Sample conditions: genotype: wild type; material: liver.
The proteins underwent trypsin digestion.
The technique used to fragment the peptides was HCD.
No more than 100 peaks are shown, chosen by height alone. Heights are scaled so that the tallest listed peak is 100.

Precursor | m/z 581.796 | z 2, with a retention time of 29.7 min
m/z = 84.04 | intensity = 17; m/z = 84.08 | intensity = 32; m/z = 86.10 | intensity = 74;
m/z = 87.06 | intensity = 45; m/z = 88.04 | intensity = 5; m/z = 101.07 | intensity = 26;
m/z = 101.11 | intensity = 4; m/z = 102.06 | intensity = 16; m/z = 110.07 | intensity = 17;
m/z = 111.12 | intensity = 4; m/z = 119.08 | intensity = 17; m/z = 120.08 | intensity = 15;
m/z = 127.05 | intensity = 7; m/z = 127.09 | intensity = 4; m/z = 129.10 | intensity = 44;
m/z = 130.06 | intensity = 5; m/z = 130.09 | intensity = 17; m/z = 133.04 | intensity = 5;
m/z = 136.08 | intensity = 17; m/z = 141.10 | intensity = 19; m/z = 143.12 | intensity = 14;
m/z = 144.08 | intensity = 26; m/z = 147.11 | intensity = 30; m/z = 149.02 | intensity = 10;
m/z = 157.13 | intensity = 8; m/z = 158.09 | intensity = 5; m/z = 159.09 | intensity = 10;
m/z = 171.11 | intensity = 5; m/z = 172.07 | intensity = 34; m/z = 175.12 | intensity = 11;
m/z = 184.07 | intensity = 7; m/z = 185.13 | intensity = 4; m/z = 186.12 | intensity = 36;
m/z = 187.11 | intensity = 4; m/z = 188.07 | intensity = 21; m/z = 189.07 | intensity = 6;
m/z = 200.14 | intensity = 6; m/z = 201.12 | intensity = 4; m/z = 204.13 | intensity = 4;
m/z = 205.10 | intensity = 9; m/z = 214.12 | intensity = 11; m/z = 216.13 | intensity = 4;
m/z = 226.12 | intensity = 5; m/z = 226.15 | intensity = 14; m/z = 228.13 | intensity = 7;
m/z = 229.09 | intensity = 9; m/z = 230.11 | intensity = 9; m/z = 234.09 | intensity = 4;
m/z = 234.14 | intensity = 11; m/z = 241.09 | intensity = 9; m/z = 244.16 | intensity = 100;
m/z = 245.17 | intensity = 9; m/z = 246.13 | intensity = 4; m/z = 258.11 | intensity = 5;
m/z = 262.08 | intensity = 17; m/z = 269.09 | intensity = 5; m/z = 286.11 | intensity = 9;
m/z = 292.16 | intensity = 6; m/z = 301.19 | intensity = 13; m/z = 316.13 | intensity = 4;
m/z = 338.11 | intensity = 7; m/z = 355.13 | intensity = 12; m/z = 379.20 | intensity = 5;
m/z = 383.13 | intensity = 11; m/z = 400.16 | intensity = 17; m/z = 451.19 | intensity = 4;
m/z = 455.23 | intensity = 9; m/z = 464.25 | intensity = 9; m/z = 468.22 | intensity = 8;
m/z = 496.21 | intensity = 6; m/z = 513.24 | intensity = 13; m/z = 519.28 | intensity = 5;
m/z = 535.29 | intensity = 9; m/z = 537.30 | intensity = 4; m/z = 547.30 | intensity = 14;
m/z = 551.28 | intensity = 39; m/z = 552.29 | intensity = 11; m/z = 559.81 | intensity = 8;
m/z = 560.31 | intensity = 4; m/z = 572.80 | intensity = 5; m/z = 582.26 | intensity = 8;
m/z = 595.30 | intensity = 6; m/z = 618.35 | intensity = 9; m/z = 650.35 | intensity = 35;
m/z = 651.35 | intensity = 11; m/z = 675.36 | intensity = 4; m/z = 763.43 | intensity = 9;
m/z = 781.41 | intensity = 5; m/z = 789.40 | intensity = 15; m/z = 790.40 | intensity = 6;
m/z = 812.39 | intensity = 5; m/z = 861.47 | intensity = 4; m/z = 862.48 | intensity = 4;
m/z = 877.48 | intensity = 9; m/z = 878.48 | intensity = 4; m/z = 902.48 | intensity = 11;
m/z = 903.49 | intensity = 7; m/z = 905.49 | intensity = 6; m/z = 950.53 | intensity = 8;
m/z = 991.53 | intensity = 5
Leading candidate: (+57.02)-GGNNLVSGYPK
Posterior probability: 60%
Lower-ranked matches: anything else (40%)
Measured neutral mass: 1161.577 Da
Ion assignments: 244.16 y2, 86.10 imm(L/I), 87.06 a1, 129.10 y1-H2O, 551.28 y5, 650.35 y6, 172.07 b2, 84.08 imm(K-NH3), 147.11 y1, 144.08 a2, 136.08 imm(Y), 130.09 y1-NH3, 400.16 b4, 226.15 y2-H2O, 513.24 b5, 651.35 y6 iso1, 552.29 y5 iso1, 383.13 b4-NH3, 464.25 y4, 763.43 y7, 877.48 y8, 245.17 y2 iso1, 229.09 internal NN, 286.11 b3, 228.13 internal NL, 200.14 internal NL-CO, 496.21 b5-NH3, 269.09 b3-NH3, 991.53 y9, 187.11 internal VS, 878.48 y8 iso1, 101.11 imm(K)